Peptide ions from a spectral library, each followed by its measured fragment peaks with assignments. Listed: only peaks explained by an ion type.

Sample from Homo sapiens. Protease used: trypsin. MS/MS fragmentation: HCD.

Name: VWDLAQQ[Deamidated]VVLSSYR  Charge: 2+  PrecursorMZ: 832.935
[159.091,175] [W immonium]
[175.118,151] [y1]
[201.122,106] [internal-LS]
[229.118,177] [internal-DL]
[258.161,180] [a2]
[286.154,544] [b2]
[300.155,308] [internal-DLA]
[302.114,416] [internal-WD]
[338.181,101] [y2]
[401.181,1000] [b3]
[415.196,122] [internal-WDL]
[425.214,443] [y3]
[512.248,745] [y4]
[625.329,721] [y5]
[724.400,673] [y6]
[823.470,628] [y7]
[952.513,495] [y8]
[1063.548,190] [y9-NH3]
[1080.565,836] [y9]
[1151.609,800] [y10]
[1379.726,334] [y12]
Probability correct: 0.99

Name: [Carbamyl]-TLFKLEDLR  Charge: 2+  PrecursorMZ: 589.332
[84.045,11] [E-H2O immonium]
[84.081,183] [K-NH3 immonium]
[86.097,520] [L/I immonium]
[102.056,13] [E immonium]
[112.087,19] [R-NH3 immonium]
[120.081,281] [F immonium]
[145.061,106] [b1]
[158.093,19] [y1-NH3]
[175.119,165] [y1]
[240.134,362] [b2-H2O]
[258.144,94] [b2]
[271.176,65] [y2-NH3]
[276.171,116] [internal-FK]
[288.203,1000] [y2]
[358.160,21] [internal-LED]
[371.229,14] [internal-KLE]
[378.717,15] [y6-NH3^2]
[387.229,51] [y6^2]
[389.253,13] [internal-LFK]
[403.229,53] [y3]
[405.213,11] [b3]
[460.763,51] [y7^2]
[486.255,62] [internal-KLED]
[532.273,85] [y4]
[645.356,361] [y5]
[773.452,228] [y6]
[920.518,214] [y7]
Probability correct: 0.99